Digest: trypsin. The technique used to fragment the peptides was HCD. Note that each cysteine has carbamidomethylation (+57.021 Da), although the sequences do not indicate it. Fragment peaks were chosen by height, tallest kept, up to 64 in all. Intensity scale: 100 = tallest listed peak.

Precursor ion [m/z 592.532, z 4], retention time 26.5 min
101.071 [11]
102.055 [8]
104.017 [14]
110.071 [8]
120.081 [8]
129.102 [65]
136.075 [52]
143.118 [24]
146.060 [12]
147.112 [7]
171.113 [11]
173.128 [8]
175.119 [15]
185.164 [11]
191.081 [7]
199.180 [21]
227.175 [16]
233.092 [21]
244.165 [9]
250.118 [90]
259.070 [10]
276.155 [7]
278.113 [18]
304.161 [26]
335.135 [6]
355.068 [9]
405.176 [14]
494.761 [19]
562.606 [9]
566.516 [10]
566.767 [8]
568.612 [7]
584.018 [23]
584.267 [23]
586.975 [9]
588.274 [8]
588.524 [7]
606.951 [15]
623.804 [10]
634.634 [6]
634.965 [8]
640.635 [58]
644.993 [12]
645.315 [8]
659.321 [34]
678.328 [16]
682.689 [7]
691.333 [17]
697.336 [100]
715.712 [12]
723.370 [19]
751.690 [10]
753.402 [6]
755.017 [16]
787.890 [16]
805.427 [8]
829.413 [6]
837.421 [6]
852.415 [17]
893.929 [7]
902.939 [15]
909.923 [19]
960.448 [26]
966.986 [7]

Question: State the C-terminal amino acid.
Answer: Arginine (R)

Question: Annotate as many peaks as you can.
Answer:
ion	m/z
immonium E	102.055
immonium Y	136.075
int. GL-CO	143.118
int. GL	171.113
y1	175.119
a2	250.118
b2	278.113
y2	304.161
b3	335.135
y8++	494.761
y14+++	568.612
precursor-NH3++++	588.274
precursor-NH3++++ iso1	588.524
y15+++	606.951
y10++	623.804
y16+++	640.635
y11++	659.321
y17+++	678.328
y18+++	697.336
y12++	723.370
y19+++	751.690
y13++	787.890
y14++	852.415
y15++	909.923
y16++	960.448

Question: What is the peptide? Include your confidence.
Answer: NYGLTDEEKAEEERKAAEER (near certain, 99%)

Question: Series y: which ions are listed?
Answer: y1, y2, y8, y10, y11, y12, y13, y14, y15, y16, y17, y18 and y19.

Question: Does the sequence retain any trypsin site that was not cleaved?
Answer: 3 in total, after K9, R14 and K15.

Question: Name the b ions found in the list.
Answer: b2 and b3.